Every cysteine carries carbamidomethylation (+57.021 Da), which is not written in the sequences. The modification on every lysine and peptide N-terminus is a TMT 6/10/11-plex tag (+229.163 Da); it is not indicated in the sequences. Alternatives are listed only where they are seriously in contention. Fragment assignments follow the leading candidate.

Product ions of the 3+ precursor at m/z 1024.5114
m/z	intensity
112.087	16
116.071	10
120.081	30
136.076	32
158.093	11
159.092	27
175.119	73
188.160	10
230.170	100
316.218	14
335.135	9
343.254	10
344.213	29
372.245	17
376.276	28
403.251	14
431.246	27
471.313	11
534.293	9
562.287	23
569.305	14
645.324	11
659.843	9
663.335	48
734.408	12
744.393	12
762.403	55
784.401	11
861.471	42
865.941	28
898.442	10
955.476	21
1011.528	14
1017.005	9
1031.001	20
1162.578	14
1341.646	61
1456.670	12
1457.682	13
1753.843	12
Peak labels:
230.17 → tag ion
175.12 → y1
1341.65 → y12
762.40 → b5
663.34 → b4
861.47 → b6
136.08 → imm(Y)
120.08 → imm(F)
344.21 → b1
865.94 → b13^2+
159.09 → imm(W)
431.25 → b2
562.29 → b3
955.48 → y17^2+
1031.00 → b17^2+
112.09 → imm(R-17)
1162.58 → b8
403.25 → a2
316.22 → a1
1011.53 → y8
1457.68 → y13 iso1
734.41 → a5
1753.84 → y16
744.39 → b5-18
1456.67 → y13
645.32 → b4-18
158.09 → y1-17
784.40 → y6
898.44 → y7
335.14 → internal-NGY
659.84 → b9^2+
534.29 → a3
Leading candidate: NSMTVVWDRPTVDGGSEINGYFLER
How sure: 99%
Not ruled out: none
Backbone bonds with an ion: 14 of 24 | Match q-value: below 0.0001 | Precursor neutral mass: 3070.512 Da | Order not shown by the fragments: W7-D8, P10-V12, G14-E17, G20-E24

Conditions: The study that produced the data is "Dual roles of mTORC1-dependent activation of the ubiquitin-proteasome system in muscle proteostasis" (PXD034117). Species: Mus musculus. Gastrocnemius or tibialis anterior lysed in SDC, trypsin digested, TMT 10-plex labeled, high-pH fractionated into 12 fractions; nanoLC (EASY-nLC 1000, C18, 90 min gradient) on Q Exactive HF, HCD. Sample details: material: skeletal muscle. The digesting enzyme was trypsin. The peptides were measured on Q Exactive HF.